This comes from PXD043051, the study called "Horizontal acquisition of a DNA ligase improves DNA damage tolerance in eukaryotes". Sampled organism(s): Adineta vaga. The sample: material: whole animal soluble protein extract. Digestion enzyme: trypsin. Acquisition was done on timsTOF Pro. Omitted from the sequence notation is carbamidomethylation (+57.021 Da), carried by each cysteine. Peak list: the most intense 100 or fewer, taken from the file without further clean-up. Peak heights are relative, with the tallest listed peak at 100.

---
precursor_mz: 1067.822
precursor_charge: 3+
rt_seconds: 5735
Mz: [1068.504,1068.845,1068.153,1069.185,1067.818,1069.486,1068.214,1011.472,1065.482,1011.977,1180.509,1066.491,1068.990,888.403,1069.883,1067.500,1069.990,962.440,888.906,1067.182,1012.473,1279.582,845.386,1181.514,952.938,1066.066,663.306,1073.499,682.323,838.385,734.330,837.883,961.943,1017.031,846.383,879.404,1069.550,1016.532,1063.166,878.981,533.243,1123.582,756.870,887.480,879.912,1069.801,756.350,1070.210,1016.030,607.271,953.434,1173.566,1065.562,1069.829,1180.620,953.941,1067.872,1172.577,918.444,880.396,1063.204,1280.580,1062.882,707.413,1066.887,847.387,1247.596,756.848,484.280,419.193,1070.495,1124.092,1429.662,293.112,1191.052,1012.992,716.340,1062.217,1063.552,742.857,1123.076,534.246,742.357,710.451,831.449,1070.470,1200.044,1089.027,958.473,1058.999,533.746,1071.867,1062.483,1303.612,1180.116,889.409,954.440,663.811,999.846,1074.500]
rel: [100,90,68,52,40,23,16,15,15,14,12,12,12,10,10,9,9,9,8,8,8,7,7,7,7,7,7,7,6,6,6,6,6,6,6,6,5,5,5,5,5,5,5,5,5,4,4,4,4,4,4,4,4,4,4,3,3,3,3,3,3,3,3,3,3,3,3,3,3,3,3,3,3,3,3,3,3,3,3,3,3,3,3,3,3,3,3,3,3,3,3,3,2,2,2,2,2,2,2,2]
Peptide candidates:
#1 (-17.03)-QREHEATFTEIWYTFVDPYATDVDER	fairly high
Molecular formula: C145H201N35O48
Explained intensity: 38%
Bond coverage: 9 of 25
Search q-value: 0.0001
Peak labels: 419.19 is y3, 1065.48 is y9, 533.24 is y9++, 1180.51 is y10, 1279.58 is y11, 734.33 is b6, 663.31 is b11++, 756.35 is b12++, 837.88 is b13++, 888.40 is b14++, 961.94 is b15++, 1011.47 is b16++, 879.40 is b14-H2O++, 952.94 is b15-H2O++, 1067.82 is precursor+++, 533.75 is y9++ isotope, 534.25 is y9++ 2nd isotope, 663.81 is b11++ isotope, 756.85 is b12++ isotope, 838.39 is b13++ isotope, 879.91 is b14-H2O++ isotope, 888.91 is b14++ isotope, 889.41 is b14++ 2nd isotope, 953.43 is b15-H2O++ isotope, 953.94 is b15-H2O++ 2nd isotope, 954.44 is b15-H2O++ 3rd isotope, 962.44 is b15++ isotope, 1011.98 is b16++ isotope, 1012.47 is b16++ 2nd isotope, 1066.49 is y9 isotope, 1067.50 is y9 2nd isotope, 1068.15 is precursor+++ isotope, 1181.51 is y10 isotope, 1280.58 is y11 isotope
Probably mixed in: ILEQILIHQPDLCSLQEVDIYDCFLK, 3+, precursor 1068.21. Ions: 484.28 is b4, 682.32 is y5, 845.39 is y6, 958.47 is y7, 1073.50 is y8, 1429.66 is y11